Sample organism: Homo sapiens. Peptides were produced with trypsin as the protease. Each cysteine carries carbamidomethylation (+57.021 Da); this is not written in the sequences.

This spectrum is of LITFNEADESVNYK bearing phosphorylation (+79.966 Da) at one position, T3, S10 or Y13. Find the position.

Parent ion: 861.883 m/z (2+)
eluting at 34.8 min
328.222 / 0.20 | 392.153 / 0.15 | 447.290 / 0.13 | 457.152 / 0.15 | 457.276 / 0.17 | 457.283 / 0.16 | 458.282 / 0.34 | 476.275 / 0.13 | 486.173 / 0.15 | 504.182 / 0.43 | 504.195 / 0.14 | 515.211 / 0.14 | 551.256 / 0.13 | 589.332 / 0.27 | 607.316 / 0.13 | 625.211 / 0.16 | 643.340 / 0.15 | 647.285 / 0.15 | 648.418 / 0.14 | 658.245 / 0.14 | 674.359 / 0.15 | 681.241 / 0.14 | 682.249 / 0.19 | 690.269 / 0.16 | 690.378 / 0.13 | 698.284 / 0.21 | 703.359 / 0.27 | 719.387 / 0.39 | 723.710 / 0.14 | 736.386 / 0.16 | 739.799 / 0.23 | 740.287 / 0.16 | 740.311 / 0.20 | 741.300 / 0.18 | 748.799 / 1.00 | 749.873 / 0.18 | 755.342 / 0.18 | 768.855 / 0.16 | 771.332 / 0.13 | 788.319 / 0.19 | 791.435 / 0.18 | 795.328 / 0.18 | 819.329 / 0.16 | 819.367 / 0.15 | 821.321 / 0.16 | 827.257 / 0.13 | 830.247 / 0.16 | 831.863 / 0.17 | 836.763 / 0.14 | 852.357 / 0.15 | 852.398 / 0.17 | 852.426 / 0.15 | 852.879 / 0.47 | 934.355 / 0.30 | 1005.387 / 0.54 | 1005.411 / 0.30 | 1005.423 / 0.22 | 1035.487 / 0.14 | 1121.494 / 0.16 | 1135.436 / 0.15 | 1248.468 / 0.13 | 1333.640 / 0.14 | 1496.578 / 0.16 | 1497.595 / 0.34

The ion evidence from y3 at 504.182 and b12 at 1333.640 matches a modified Y13 and not a modification on S10. Ion evidence (y3 at 504.182, y7 at 934.355 and y8 at 1005.387) fits Y13, not T3. LITFNEADESVNY(ph)K, modified at Y13.

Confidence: very strong, 99%
Fragment ions: y3 at 504.18, y6 at 819.33, y7 at 934.36, y8 at 1005.39, y10 at 1248.47, y11++ at 698.28, y12 at 1496.58, y12++ at 748.80, b3 at 328.22, b5 at 589.33, b12 at 1333.64, y3-H2O at 486.17, y12-H2O++ at 739.80, y12-NH3++ at 740.29, b4-H2O at 457.28, precursor-H2O++ at 852.88